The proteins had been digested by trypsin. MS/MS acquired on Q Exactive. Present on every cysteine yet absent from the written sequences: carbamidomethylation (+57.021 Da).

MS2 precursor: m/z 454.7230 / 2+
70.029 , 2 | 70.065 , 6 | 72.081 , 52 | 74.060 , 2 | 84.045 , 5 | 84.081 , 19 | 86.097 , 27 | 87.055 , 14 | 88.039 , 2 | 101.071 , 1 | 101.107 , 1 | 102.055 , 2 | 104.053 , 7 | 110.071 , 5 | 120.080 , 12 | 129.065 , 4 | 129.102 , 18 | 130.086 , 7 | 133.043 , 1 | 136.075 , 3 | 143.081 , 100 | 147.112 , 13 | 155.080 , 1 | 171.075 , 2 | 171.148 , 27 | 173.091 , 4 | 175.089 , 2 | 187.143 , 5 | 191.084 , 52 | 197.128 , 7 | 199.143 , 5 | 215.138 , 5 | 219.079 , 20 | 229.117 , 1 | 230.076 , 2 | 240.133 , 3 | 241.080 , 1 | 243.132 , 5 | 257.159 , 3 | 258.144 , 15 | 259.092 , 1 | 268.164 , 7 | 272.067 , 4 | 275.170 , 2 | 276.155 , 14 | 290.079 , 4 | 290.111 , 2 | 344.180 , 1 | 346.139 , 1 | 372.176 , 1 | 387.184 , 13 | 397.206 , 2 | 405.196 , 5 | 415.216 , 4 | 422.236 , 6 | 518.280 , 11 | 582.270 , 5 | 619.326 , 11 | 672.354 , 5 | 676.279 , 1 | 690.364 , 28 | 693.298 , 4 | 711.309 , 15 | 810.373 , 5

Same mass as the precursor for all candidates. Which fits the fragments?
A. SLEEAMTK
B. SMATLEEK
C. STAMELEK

Answer: B

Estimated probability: 0.99
Peaks accounted for:
74.06  imm. T
84.05  imm. E-H2O
84.08  imm. K-NH3
86.10  imm. L/I
101.11  imm. K
102.06  imm. E
104.05  imm. M
129.10  y1-H2O
130.09  y1-NH3
147.11  y1
191.08  a2
219.08  b2
258.14  y2-H2O
276.16  y2
344.18  internal TLE
372.18  internal LEE
387.18  y3-H2O
405.20  y3
415.22  internal ATLE
518.28  y4
619.33  y5
672.35  y6-H2O
690.36  y6